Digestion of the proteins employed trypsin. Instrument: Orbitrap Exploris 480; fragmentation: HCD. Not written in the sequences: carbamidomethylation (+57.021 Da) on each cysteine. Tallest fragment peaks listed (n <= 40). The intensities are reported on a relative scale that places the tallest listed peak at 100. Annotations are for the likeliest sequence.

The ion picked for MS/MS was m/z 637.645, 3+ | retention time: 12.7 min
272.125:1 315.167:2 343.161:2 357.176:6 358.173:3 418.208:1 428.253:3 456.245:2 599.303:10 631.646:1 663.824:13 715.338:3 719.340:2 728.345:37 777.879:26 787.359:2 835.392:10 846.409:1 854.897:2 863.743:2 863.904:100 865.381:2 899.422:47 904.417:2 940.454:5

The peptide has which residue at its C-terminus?
G, that is, glycine.

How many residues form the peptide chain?
A total of 19 residues.

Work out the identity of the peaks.
y_17++ (863.904) | y_18++ (899.422) | y_14++ (728.345) | y_15++ (777.879) | y_13++ (663.824) | y_16++ (835.392) | y_12++ (599.303) | b_4 (357.176) | y_10 (940.454) | y_7++ (358.173) | y_7 (715.338) | a_5 (428.253) | AGDV internal (343.161) | y_14-H2O++ (719.340) | y_17-H2O++ (854.897) | b_5 (456.245) | y_4 (418.208) | precursor-H2O+++ (631.646) | GDV internal (272.125)

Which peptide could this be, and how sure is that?
LAGDVEETRPGAPAEREGG
Conf.: 99%

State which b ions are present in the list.
b4 and b5.

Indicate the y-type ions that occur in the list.
y4, y7, y10, y12, y13, y14, y15, y16, y17 and y18.